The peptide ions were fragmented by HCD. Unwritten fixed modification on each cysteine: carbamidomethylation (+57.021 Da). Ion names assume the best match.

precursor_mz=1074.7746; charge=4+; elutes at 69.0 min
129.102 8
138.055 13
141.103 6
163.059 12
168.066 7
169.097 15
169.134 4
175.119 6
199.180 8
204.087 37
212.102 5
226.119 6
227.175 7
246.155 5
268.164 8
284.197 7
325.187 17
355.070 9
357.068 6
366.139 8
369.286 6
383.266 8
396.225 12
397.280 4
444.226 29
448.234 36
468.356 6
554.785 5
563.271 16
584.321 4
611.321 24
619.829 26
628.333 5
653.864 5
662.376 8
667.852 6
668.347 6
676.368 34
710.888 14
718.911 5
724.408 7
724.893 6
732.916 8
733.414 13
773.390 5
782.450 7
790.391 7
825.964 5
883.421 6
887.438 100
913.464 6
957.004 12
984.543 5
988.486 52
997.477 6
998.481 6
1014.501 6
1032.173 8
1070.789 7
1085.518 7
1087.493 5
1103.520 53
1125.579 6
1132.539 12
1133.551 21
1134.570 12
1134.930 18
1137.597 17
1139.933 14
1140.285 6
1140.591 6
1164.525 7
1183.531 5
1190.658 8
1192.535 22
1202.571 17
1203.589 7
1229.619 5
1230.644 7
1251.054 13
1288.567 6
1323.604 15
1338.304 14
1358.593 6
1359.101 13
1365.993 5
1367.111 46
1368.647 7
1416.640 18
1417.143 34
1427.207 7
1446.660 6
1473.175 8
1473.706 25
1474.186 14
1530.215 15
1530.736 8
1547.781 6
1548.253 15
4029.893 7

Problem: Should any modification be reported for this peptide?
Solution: Nope.

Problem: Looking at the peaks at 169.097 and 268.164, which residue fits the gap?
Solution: Observed difference: 99.067. Matching residue: valine (V). Residue mass: 99.068.

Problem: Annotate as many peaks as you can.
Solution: 141.103 (a2) | 169.097 (b2) | 175.119 (y1) | 199.180 (int LL-CO) | 212.102 (int PN) | 227.175 (int LL) | 246.155 (y2) | 268.164 (b3) | 325.187 (int PVQ) | 396.225 (b4) | 444.226 (y8 2+) | 448.234 (y4) | 468.356 (int KLLL) | 563.271 (y5) | 611.321 (b6) | 619.829 (b12 2+) | 667.852 (b13-NH3 2+) | 668.347 (b7) | 676.368 (b13 2+) | 724.408 (b14-NH3 2+) | 732.916 (b14 2+) | 733.414 (b14 2+ M+1) | 782.450 (b15 2+) | 790.391 (y7) | 825.964 (b16 2+) | 883.421 (b9) | 887.438 (y8) | 957.004 (b18 2+) | 988.486 (y9) | 997.477 (b10) | 998.481 (b10 M+1) | 1032.173 (b27 3+) | 1085.518 (y10-H2O) | 1103.520 (y10) | 1125.579 (b11) | 1183.531 (y20-H2O 2+) | 1192.535 (y20 2+) | 1202.571 (y11) | 1323.604 (y22 2+) | 1358.593 (y23-NH3 2+) | 1359.101 (y23-NH3 2+ M+1) | 1367.111 (y23 2+) | 1416.640 (y24 2+) | 1417.143 (y24 2+ M+1) | 1473.175 (y25 2+) | 1547.781 (b27 2+)

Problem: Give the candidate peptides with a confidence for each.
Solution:
#1 APVQSQGSQNKLLLVSFDGFRWNYDQDVDTPNLDAMAR - 0.98